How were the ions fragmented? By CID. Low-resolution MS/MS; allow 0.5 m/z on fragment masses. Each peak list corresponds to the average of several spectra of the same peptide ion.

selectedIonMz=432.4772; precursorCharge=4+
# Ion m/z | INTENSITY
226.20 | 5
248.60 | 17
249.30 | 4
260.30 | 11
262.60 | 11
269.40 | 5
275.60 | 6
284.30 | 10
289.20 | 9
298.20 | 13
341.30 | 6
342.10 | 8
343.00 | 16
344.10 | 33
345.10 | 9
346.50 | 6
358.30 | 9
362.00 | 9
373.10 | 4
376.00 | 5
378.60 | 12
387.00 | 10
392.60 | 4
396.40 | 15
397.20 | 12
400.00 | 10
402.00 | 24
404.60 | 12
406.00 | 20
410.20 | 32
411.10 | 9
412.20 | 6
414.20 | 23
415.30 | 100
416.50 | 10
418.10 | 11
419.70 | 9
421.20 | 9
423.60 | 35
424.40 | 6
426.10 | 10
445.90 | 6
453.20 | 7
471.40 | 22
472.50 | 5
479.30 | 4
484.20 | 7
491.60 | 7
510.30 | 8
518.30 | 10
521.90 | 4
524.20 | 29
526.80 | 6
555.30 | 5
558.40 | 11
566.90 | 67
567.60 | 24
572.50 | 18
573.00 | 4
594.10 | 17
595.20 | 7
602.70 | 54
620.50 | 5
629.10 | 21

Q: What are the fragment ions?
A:
566.90,y10(2+)
602.70,y11(2+)
524.20,b5
471.40,y4
629.10,b12(2+) or y12-18(2+)
572.50,b11(2+)
298.20,b6(2+)
358.30,y3
472.50,y4 M+1
226.20,y2-18

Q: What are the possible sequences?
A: {"SHDLAANEHAPILNPK": "99%"}